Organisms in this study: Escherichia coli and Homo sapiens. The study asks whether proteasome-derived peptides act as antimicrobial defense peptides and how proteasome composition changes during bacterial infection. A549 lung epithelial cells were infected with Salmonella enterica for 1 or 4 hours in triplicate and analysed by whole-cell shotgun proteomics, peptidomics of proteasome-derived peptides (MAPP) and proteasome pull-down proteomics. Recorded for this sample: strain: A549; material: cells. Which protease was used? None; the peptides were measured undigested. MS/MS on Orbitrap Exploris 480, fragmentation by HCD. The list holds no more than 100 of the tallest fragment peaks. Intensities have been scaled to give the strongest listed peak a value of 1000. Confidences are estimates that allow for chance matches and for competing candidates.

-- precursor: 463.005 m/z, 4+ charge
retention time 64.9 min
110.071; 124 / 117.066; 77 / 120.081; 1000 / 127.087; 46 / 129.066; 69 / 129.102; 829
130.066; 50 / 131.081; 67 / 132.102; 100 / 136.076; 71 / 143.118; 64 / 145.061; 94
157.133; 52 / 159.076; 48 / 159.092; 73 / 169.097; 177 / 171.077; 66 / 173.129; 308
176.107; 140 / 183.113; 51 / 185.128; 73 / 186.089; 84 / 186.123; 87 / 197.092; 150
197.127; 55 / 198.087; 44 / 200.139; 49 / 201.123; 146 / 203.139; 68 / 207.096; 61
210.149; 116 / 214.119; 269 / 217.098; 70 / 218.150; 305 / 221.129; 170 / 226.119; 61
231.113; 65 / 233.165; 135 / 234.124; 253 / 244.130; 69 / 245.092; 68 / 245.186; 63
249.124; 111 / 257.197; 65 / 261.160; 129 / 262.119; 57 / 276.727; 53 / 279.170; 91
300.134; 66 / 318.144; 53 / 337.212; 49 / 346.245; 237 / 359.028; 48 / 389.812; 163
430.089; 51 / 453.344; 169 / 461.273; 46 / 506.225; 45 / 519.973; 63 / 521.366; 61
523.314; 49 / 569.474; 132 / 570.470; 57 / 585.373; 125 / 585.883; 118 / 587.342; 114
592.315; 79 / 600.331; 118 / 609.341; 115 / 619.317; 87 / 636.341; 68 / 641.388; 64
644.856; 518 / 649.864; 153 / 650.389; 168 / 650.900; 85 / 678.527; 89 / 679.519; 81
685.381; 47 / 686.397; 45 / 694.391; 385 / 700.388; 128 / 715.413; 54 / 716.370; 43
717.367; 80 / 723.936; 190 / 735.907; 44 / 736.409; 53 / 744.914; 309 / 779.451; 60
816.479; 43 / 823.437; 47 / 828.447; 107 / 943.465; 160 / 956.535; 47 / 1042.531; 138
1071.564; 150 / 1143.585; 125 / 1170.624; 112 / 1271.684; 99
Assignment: VNFTVDQIRAIMDKKA
Posterior probability: 99%
Modifications: none | Calculated monoisotopic mass: 1847.9928 Da | Order not shown by the fragments: V1-N2, I8-I11, K15-A16
Marked peaks: 218.150 -> y2; 346.245 -> y3; 461.273 -> y4; 592.315 -> y5; 523.314 -> y9^2+; 587.342 -> y10^2+; 644.856 -> y11^2+; 694.391 -> y12^2+; 744.914 -> y13^2+; 214.119 -> b2; 200.139 -> y2-18; 201.123 -> y2-17; 1271.684 -> y11-17; 636.341 -> y11-17^2+; 685.381 -> y12-18^2+; 735.907 -> y13-18^2+; 197.092 -> b2-17; 186.123 -> a2; 120.081 -> imm. F; 736.409 -> y13-18^2+ isotope